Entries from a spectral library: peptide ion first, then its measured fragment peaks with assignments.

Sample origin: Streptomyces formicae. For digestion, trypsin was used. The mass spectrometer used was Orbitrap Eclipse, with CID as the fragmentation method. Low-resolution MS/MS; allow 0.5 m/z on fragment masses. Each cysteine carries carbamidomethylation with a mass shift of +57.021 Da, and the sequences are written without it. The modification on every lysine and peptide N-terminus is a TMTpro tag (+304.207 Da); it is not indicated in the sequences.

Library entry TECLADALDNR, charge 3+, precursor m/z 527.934
289.11 = 8.4 (y2);
348.12 = 6.3;
352.16 = 5.4 (y6++);
359.29 = 28.9;
387.61 = 10.0 (y7++);
404.15 = 49.9 (y3);
404.71 = 67.4 (b4++);
405.21 = 18.4;
440.26 = 100.0 (b5++);
440.75 = 22.6;
451.22 = 6.3;
454.09 = 4.6;
478.71 = 13.7;
479.78 = 4.6;
480.23 = 4.9;
483.19 = 4.6;
493.28 = 11.1;
497.69 = 30.4 (b6++);
498.27 = 8.0;
511.19 = 6.0;
514.27 = 9.6;
516.82 = 5.3;
517.28 = 45.5 (y4);
518.29 = 8.6 (y4 M+1);
521.71 = 11.3;
533.19 = 27.2 (b7++);
533.72 = 9.7;
535.33 = 5.9 (b2);
588.29 = 18.9 (y5);
589.77 = 49.9 (b8++);
590.34 = 12.3;
604.24 = 5.2;
651.67 = 5.5;
685.34 = 4.5 (y6-H2O);
695.34 = 25.7 (b3);
703.35 = 51.1 (y6);
704.34 = 13.2;
774.37 = 21.7 (y7);
775.40 = 5.4 (y7 M+1);
808.43 = 15.4 (b4)
Match confidence: 99%